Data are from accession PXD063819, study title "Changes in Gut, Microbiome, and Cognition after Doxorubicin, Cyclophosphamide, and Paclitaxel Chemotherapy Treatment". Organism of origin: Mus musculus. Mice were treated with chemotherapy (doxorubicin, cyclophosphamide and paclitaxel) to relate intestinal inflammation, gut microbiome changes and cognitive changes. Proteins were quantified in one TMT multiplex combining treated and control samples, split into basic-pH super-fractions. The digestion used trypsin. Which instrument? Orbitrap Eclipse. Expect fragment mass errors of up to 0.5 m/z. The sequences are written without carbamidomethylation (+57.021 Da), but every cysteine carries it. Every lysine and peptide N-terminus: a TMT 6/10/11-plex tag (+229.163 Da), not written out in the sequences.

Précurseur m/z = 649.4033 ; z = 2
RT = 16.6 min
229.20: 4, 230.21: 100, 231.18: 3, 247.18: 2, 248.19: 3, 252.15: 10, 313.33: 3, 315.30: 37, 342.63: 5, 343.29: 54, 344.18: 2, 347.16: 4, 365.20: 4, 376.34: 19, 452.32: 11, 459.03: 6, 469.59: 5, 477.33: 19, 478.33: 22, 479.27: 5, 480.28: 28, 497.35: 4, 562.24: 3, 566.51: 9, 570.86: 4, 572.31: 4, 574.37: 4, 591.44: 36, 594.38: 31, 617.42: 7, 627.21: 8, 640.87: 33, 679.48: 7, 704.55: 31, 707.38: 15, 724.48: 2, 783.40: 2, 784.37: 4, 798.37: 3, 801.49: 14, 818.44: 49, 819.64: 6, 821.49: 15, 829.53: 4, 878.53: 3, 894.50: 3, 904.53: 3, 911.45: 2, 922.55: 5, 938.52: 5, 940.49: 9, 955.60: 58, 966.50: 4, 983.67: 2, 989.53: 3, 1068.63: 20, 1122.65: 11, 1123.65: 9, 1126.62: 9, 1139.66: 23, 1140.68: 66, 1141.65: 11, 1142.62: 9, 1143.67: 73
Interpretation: LHNLNTK (confidence 99%)
Formula: C52[13C]8H102N14[15N]2O15; Share of listed intensity explained: 49%; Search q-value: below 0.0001
Interpreted peaks:
- y6, 955.60
- b1, 343.29
- y5, 818.44
- a1, 315.30
- y3, 591.44
- b3, 594.38
- y4, 704.55
- b2, 480.28
- y6^2, 478.33
- y1, 376.34
- y2, 477.33
- b5, 821.49
- b4, 707.38
- y5-NH3, 801.49
- a2, 452.32
- a3, 566.51
- a4, 679.48
- y6-NH3, 938.52
- b6, 922.55
- y3-NH3, 574.37
- b6-H2O, 904.53